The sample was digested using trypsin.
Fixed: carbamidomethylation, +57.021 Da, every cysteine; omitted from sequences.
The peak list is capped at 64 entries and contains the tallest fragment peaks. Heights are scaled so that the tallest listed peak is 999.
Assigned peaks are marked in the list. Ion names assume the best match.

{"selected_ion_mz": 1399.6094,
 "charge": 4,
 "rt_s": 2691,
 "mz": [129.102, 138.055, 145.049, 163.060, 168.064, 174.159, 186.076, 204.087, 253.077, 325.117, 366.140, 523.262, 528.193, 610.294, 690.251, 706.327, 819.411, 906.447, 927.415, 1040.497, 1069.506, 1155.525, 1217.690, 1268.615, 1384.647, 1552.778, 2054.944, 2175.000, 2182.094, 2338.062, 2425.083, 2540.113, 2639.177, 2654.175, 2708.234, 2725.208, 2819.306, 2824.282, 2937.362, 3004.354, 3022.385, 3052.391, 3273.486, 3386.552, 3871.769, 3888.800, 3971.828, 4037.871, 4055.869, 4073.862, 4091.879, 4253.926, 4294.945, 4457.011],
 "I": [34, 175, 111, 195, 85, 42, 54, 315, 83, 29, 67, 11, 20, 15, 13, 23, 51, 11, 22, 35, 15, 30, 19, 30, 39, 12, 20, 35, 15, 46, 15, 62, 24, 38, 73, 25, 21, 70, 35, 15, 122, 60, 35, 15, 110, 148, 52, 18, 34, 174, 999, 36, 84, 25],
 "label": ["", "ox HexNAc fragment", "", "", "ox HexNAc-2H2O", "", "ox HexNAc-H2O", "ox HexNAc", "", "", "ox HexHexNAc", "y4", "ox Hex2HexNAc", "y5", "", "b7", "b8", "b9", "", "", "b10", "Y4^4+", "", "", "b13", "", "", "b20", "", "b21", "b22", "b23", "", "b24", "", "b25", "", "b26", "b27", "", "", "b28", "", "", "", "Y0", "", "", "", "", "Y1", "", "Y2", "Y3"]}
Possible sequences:
* GPSQAQHISYSLDGGYTFQHYSDNAVLDIN(HexNAc6Hex3)SSNFR selected as M+2	probable, 90%
Modified residues: an N-glycan of composition HexNAc6Hex3 on N30 | Molecular formula: C236H354N54O103 | Intensity explained: 65% | Precursor neutral mass: 5594.408 Da (M+2 peak) | Residues the ladder does not order: G1-H7, S11-D13, G14-H20, I29-N30, S32-R35